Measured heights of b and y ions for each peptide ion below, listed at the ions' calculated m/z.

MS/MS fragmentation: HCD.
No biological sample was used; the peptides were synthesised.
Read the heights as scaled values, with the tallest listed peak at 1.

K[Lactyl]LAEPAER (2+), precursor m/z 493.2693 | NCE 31
175.1190|0.45 = y1
236.6293|0.01 = y4(2+)
301.1506|0.01 = y5(2+)
314.2074|0.17 = b2
336.6692|0.01 = y6(2+)
375.1987|0.02 = y3
385.2445|0.18 = b3
406.2134|0.01 = b7(2+)
472.2514|0.51 = y4
514.2871|0.05 = b4
601.2940|0.18 = y5
672.3311|1.00 = y6
682.3770|0.01 = b6
785.4152|0.25 = y7
811.4196|0.01 = b7

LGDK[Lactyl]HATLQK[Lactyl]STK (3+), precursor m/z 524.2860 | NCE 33
147.1128|0.21 = y1
171.1128|0.11 = b2
248.1605|0.13 = y2
286.1397|0.02 = b3
312.1610|0.20 = b5(2+)
335.1925|0.18 = y3
347.6796|0.03 = b6(2+)
398.2034|0.06 = b7(2+)
454.7455|0.02 = b8(2+)
535.3086|0.23 = y4
543.3011|0.22 = y9(2+)
623.3148|0.06 = b5
643.3591|0.28 = y10(2+)
663.3672|0.21 = y5
694.3519|0.06 = b6
700.8726|0.09 = y11(2+)
729.3834|1.00 = y12(2+)
776.4512|0.20 = y6
795.3995|0.12 = b7
877.4989|0.35 = y7
908.4836|0.04 = b8
948.5360|0.44 = y8
1036.5422|0.03 = b9
1085.5950|0.16 = y9

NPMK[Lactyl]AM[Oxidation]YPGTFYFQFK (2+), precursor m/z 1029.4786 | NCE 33
147.1128|0.29 = y1
212.1030|0.63 = b2
294.1812|0.37 = y2
343.1435|0.68 = b3
422.2398|0.18 = y3
543.2595|0.29 = b4
569.3082|0.46 = y4
614.2966|0.31 = b5
732.3715|0.33 = y5
761.3320|0.21 = b6
879.4399|0.13 = y6
1134.5619|1.00 = y9
1297.6252|0.22 = y10
1444.6606|0.15 = y11

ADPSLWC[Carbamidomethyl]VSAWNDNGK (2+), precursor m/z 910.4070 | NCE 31
147.1128|0.14 = y1
187.0713|0.17 = b2
204.1343|0.22 = y2
318.1772|0.36 = y3
371.1561|0.63 = b4
433.2041|0.22 = y4
446.2014|0.04 = y8(2+)
484.2402|0.84 = b5
547.2471|0.68 = y5
670.3195|0.54 = b6
725.3326|0.14 = y12(2+)
733.3264|0.35 = y6
768.8486|0.05 = y13(2+)
804.3635|0.24 = y7
817.3750|0.38 = y14(2+)
891.3955|1.00 = y8
929.4186|0.14 = b8
990.4639|0.49 = y9
1087.4877|0.10 = b10
1150.4946|0.98 = y10
1273.5670|0.05 = b11
1336.5739|0.45 = y11
1449.6580|0.12 = y12
1633.7428|0.03 = y14

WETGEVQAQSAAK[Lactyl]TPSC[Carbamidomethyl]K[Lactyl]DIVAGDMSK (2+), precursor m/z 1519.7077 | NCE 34
234.1448|0.26 = y2
316.1292|0.32 = b2
365.1853|0.24 = y3
417.1768|0.05 = b3
474.1983|0.07 = b4
480.2122|0.21 = y4
537.2337|0.52 = y5
603.2409|0.25 = b5
608.2708|1.00 = y6
702.3093|0.26 = b6
707.3392|0.54 = y7
820.4233|0.51 = y8
830.3679|0.18 = b7
872.4128|0.24 = b16(2+)
901.4050|0.21 = b8
935.4503|0.27 = y9
1029.4636|0.09 = b9
1135.5664|0.16 = y10

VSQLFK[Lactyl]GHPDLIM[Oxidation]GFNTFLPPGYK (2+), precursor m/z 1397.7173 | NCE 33
147.1128|0.05 = y1
310.1761|0.05 = y2
315.1663|0.05 = b3
428.2504|0.04 = b4
464.2504|0.28 = y4
561.3031|1.00 = y5
969.5153|0.12 = b8

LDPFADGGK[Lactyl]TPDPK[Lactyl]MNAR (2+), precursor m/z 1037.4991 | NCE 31
175.1190|0.19 = y1
229.1183|0.05 = b2
246.1561|0.11 = y2
326.1711|0.05 = b3
360.1990|0.24 = y3
491.2395|0.04 = y4
544.2766|0.11 = b5
651.3295|0.05 = y10(2+)
659.3035|0.27 = b6
691.3556|0.02 = y5
773.3464|0.19 = b8
788.4083|1.00 = y6
801.3831|0.07 = y14(2+)
914.9247|0.37 = b16(2+)
923.4436|0.93 = y16(2+)
973.4625|0.31 = b9
1000.4880|0.63 = y8
1074.5103|0.19 = b10
1101.5358|0.24 = y9
1171.5630|0.10 = b11
1358.6732|0.17 = y11
1415.6947|0.14 = y12
1530.7217|0.13 = y13
1601.7588|0.17 = y14

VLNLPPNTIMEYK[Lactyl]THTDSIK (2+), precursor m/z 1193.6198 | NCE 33
147.1128|0.07 = y1
213.1598|0.51 = b2
327.2027|1.00 = b3
563.3035|0.12 = y5
700.3624|0.10 = y6
801.4101|0.08 = y7
925.4537|0.10 = y15(2+)
973.9800|0.71 = y16(2+)
1001.5262|0.09 = y8
1164.5895|0.19 = y9
1293.6321|0.09 = y10
1424.6726|0.15 = y11
1946.9528|0.18 = y16